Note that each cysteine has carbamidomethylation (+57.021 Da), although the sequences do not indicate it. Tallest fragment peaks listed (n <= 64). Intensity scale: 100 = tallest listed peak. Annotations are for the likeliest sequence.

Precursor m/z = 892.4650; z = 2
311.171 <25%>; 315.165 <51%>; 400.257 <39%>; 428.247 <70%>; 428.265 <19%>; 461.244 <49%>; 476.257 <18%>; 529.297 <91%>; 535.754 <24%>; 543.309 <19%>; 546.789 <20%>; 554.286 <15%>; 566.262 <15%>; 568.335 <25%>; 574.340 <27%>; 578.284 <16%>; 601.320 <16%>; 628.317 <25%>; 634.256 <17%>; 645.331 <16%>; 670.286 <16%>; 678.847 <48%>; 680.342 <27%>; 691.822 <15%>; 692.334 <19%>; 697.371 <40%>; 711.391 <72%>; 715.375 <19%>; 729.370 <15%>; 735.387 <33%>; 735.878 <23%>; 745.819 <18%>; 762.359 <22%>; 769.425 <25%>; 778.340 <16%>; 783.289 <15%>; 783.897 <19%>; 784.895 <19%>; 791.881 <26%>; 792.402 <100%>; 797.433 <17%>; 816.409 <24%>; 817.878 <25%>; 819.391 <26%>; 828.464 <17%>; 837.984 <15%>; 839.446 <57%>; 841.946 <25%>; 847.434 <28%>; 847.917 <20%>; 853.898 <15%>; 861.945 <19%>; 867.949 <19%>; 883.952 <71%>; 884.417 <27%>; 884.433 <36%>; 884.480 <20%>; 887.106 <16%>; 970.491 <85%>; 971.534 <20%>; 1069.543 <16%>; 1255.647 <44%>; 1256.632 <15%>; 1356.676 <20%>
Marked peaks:
  315.165 b3
  400.257 a4
  428.247 b4
  461.244 y4
  529.297 b5
  574.340 y5
  628.317 y10++
  678.847 y11++
  697.371 b6-H2O
  711.391 y6
  715.375 b6
  735.387 y12++
  783.897 y13-NH3++
  792.402 y13++
  797.433 b7-NH3
  839.446 y7
  841.946 y14++
  883.952 precursor-NH3++
  970.491 y8
  1069.543 y9
  1255.647 y10
  1356.676 y11
Best match: TVNITWVMQHLNTAR
Estimated confidence: 99%
Modifications: none | Monoisotopic mass: 1782.9199 Da | Bond coverage: 11 of 14 | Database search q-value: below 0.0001 | Observed mass: 1782.915 Da

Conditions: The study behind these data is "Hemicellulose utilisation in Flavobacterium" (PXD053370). The sample comes from Flavobacterium sp. F52. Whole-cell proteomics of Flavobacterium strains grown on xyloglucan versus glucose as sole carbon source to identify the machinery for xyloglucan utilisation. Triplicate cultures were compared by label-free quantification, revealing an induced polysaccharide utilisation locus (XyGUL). Sample details: material: whole cells; medium: minimal A medium with glucose. Proteins were cut into peptides with trypsin. Source instrument: Orbitrap Fusion.